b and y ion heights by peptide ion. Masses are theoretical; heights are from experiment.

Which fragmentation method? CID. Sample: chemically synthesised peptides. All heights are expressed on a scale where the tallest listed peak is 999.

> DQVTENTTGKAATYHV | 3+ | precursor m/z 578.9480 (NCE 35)
[244.093,189] (b2)
[255.145,6] (y2)
[260.132,2] (y4++)
[331.169,5] (y6++)
[343.161,78] (b3)
[395.216,4] (y7++)
[418.208,11] (y3)
[423.727,24] (y8++)
[444.209,23] (b4)
[474.251,10] (y9++)
[519.256,59] (y4)
[524.775,37] (y10++)
[537.757,14] (b10++)
[573.251,5] (b5)
[573.275,5] (b11++)
[590.293,15] (y5)
[608.794,14] (b12++)
[646.318,78] (y12++)
[659.318,6] (b13++)
[661.330,16] (y6)
[696.841,942] (y13++)
[740.849,4] (b14++)
[746.376,999] (y14++)
[788.342,8] (b7)
[789.425,3] (y7)
[809.379,19] (b15++)
[810.405,23] (y15++)
[846.447,12] (y8)
[889.390,1] (b8)
[946.411,1] (b9)
[947.495,1] (y9)
[1048.542,1] (y10)
[1074.506,2] (b10)

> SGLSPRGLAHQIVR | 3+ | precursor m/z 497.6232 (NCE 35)
[145.061,16] (b2)
[175.119,83] (y1)
[194.139,1] (y3++)
[258.145,102] (b3)
[258.169,102] (y4++)
[274.187,60] (y2)
[326.698,371] (y5++)
[328.180,24] (b7++)
[345.177,59] (b4)
[362.217,62] (y6++)
[384.722,21] (b8++)
[387.271,349] (y3)
[418.759,12] (y7++)
[420.240,16] (b9++)
[447.269,27] (y8++)
[488.770,298] (b10++)
[515.330,704] (y4)
[525.320,25] (y9++)
[552.799,356] (b11++)
[573.846,502] (y10++)
[598.331,15] (b6)
[609.341,275] (b12++)
[617.362,999] (y11++)
[652.389,147] (y5)
[655.352,19] (b7)
[673.904,355] (y12++)
[702.415,226] (y13++)
[723.426,42] (y6)
[768.436,73] (b8)
[836.510,3] (y7)
[839.473,374] (b9)
[893.532,15] (y8)
[976.532,54] (b10)
[1104.591,1] (b11)

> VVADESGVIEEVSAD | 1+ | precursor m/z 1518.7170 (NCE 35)
[514.251,12] (b5)
[520.225,2] (y5)
[601.283,48] (b6)
[649.268,7] (y6)
[658.304,63] (b7)
[757.373,165] (b8)
[762.352,22] (y7)
[861.420,7] (y8)
[870.457,254] (b9)
[918.441,20] (y9)
[999.499,251] (b10)
[1005.474,41] (y10)
[1128.542,705] (b11)
[1134.516,25] (y11)
[1227.610,999] (b12)
[1249.543,14] (y12)
[1314.642,197] (b13)
[1320.580,67] (y13)
[1385.679,782] (b14)
[1419.649,4] (y14)

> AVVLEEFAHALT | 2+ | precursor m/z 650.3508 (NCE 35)
[233.150,4] (y2)
[270.181,7] (b3)
[304.187,4] (y3)
[383.265,6] (b4)
[441.246,17] (y4)
[498.761,81] (b9++)
[512.283,15] (y5)
[512.308,15] (b5)
[515.764,2] (y9++)
[534.280,333] (b10++)
[565.298,7] (y10++)
[590.822,787] (b11++)
[614.832,2] (y11++)
[641.350,999] (b6)
[659.351,6] (y6)
[788.394,17] (y7)
[788.419,17] (b7)
[859.456,24] (b8)
[917.436,14] (y8)
[996.515,29] (b9)
[1030.520,7] (y9)
[1067.552,457] (b10)
[1129.589,5] (y10)
[1180.636,65] (b11)

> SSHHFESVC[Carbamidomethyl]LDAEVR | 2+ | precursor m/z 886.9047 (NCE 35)
[274.187,104] (y2)
[312.130,45] (b3)
[403.230,23] (y3)
[449.189,126] (b4)
[456.204,24] (b8++)
[474.267,317] (y4)
[589.280,191] (y10++)
[589.294,191] (y5)
[596.258,187] (b5)
[650.275,29] (b11++)
[662.814,10] (y11++)
[702.378,175] (y6)
[725.300,240] (b6)
[731.343,497] (y12++)
[750.315,21] (b13++)
[799.849,656] (b14++)
[799.873,656] (y13++)
[812.332,116] (b7)
[843.389,47] (y14++)
[862.409,471] (y7)
[911.401,120] (b8)
[961.477,205] (y8)
[1048.509,432] (y9)
[1071.431,138] (b9)
[1177.552,585] (y10)
[1184.515,163] (b10)
[1299.542,448] (b11)
[1324.620,999] (y11)
[1370.579,33] (b12)
[1461.679,464] (y12)
[1499.622,165] (b13)
[1598.690,79] (b14)
[1598.738,79] (y13)

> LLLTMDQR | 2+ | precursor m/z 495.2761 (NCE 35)
[175.119,12] (y1)
[227.175,423] (b2)
[303.178,175] (y2)
[325.650,1] (y5++)
[340.259,154] (b3)
[382.192,174] (y6++)
[418.204,103] (y3)
[438.734,25] (y7++)
[441.307,85] (b4)
[549.245,172] (y4)
[572.348,43] (b5)
[650.293,504] (y5)
[687.375,127] (b6)
[763.377,999] (y6)
[815.433,11] (b7)
[876.461,19] (y7)

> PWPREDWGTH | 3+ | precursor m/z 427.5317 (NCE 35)
[129.066,2] (y2++)
[156.077,40] (y1)
[250.616,1] (y4++)
[257.124,26] (y2)
[269.150,4] (b4++)
[284.139,174] (b2)
[308.130,2] (y5++)
[314.146,16] (y3)
[333.672,3] (b5++)
[372.651,2] (y6++)
[381.192,6] (b3)
[391.185,77] (b6++)
[450.702,5] (y7++)
[484.225,13] (b7++)
[499.228,999] (y8++)
[500.225,122] (y4)
[512.735,7] (b8++)
[537.293,1] (b4)
[563.259,25] (b9++)
[592.268,127] (y9++)
[615.252,4] (y5)
[666.336,1] (b5)
[744.295,2] (y6)
[781.363,1] (b6)
[967.442,1] (b7)
[997.449,1] (y8)
[1024.464,1] (b8)

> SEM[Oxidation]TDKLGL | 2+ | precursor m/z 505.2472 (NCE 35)
[189.123,379] (y2)
[217.082,285] (b2)
[273.168,2] (y5++)
[302.207,84] (y3)
[323.692,1] (y6++)
[354.647,2] (b6++)
[364.117,108] (b3)
[397.210,999] (y7++)
[411.189,21] (b7++)
[430.302,203] (y4)
[439.700,74] (b8++)
[461.731,55] (y8++)
[465.165,101] (b4)
[545.329,263] (y5)
[580.192,127] (b5)
[646.377,657] (y6)
[708.287,132] (b6)
[793.412,751] (y7)
[821.371,516] (b7)
[878.392,282] (b8)
[922.455,1] (y8)

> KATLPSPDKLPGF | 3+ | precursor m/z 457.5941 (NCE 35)
[151.097,1] (b3++)
[166.086,105] (y1)
[200.139,9] (b2)
[223.108,27] (y2)
[256.166,51] (b5++)
[281.173,1] (y5++)
[299.682,172] (b6++)
[301.187,15] (b3)
[320.160,253] (y3)
[348.208,8] (b7++)
[387.213,999] (y7++)
[405.721,8] (b8++)
[414.271,211] (b4)
[430.729,26] (y8++)
[433.245,15] (y4)
[469.769,3] (b9++)
[479.256,41] (y9++)
[511.324,11] (b5)
[526.311,156] (b10++)
[535.798,5] (y10++)
[561.340,22] (y5)
[574.837,19] (b11++)
[586.322,22] (y11++)
[598.356,518] (b6)
[603.348,161] (b12++)
[676.366,78] (y6)
[695.409,1] (b7)
[773.419,197] (y7)
[810.436,2] (b8)
[860.451,12] (y8)
[938.531,1] (b9)
[957.504,1] (y9)
[1070.588,1] (y10)

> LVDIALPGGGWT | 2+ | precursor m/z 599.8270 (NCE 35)
[213.160,58] (b2)
[306.145,9] (y2)
[328.187,63] (b3)
[363.166,27] (y3)
[420.188,7] (y4)
[441.271,137] (b4)
[477.209,44] (y5)
[512.308,305] (b5)
[574.262,846] (y6)
[625.392,999] (b6)
[687.346,145] (y7)
[722.445,33] (b7)
[758.383,144] (y8)
[779.466,11] (b8)
[836.488,15] (b9)
[871.467,41] (y9)
[893.509,4] (b10)
[986.494,101] (y10)
[1085.563,12] (y11)

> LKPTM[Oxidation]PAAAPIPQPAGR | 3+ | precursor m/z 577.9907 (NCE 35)
[175.119,5] (y1)
[200.619,8] (y4++)
[232.140,4] (y2)
[242.186,22] (b2)
[294.165,2] (b5++)
[303.178,4] (y3)
[313.174,674] (y6++)
[339.239,4] (b3)
[378.210,18] (b7++)
[400.230,304] (y4)
[413.728,31] (b8++)
[418.243,372] (y8++)
[440.287,38] (b4)
[449.247,173] (b9++)
[453.761,89] (y9++)
[489.280,19] (y10++)
[497.773,247] (b10++)
[528.289,42] (y5)
[554.315,876] (b11++)
[573.325,1] (y12++)
[587.322,19] (b5)
[625.342,999] (y6)
[666.871,79] (b13++)
[684.375,12] (b6)
[697.366,4] (y14++)
[715.397,4] (b14++)
[738.426,26] (y7)
[745.893,82] (y15++)
[755.412,19] (b7)
[779.427,9] (b16++)
[809.940,4] (y16++)
[826.449,57] (b8)
[835.478,240] (y8)
[897.486,276] (b9)
[906.516,16] (y9)
[977.553,12] (y10)
[994.539,4] (b10)
[1048.590,1] (y11)
[1107.623,333] (b11)
[1145.643,3] (y12)
[1204.676,1] (b12)

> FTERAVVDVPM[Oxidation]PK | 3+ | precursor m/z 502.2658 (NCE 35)
[147.113,3] (y1)
[196.104,1] (y3++)
[244.166,56] (y2)
[244.631,56] (y4++)
[249.123,31] (b2)
[294.165,41] (y5++)
[303.156,15] (b5++)
[351.678,26] (y6++)
[352.690,188] (b6++)
[378.166,7] (b3)
[391.201,11] (y3)
[401.212,138] (y7++)
[402.224,211] (b7++)
[450.747,74] (y8++)
[459.738,464] (b8++)
[486.265,53] (y9++)
[488.254,999] (y4)
[509.272,68] (b9++)
[534.267,25] (b4)
[557.798,3] (b10++)
[564.316,22] (y10++)
[587.322,104] (y5)
[605.304,27] (b5)
[628.837,206] (y11++)
[631.316,42] (b11++)
[679.361,52] (y12++)
[679.842,52] (b12++)
[702.349,429] (y6)
[704.373,254] (b6)
[801.417,154] (y7)
[803.441,80] (b7)
[900.486,13] (y8)
[918.468,183] (b8)
[1017.536,20] (b9)
[1256.667,1] (y11)

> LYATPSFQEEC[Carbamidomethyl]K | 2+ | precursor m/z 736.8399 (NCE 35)
[277.155,118] (b2)
[307.143,18] (y2)
[348.192,75] (b3)
[436.186,9] (y3)
[449.239,166] (b4)
[464.197,3] (y7++)
[512.724,89] (y8++)
[546.292,8] (b5)
[563.248,72] (y9++)
[565.229,28] (y4)
[598.766,52] (y10++)
[633.324,8] (b6)
[680.298,34] (y11++)
[693.287,27] (y5)
[780.393,11] (b7)
[840.356,17] (y6)
[908.451,12] (b8)
[927.388,31] (y7)
[1024.440,999] (y8)
[1037.494,12] (b9)
[1125.488,198] (y9)
[1166.536,19] (b10)
[1196.525,230] (y10)
[1326.567,22] (b11)
[1359.589,2] (y11)

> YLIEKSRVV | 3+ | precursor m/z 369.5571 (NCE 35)
[118.086,5] (y1)
[187.132,1] (y3++)
[217.155,2] (y2)
[230.648,3] (y4++)
[277.155,119] (b2)
[294.695,25] (y5++)
[324.192,7] (b5++)
[359.216,27] (y6++)
[373.256,1] (y3)
[390.239,9] (b3)
[415.758,999] (y7++)
[445.758,2] (b7++)
[460.288,34] (y4)
[472.300,210] (y8++)
[495.293,8] (b8++)
[519.281,4] (b4)
[588.383,17] (y5)
[647.376,1] (b5)
[717.425,3] (y6)
[830.509,1] (y7)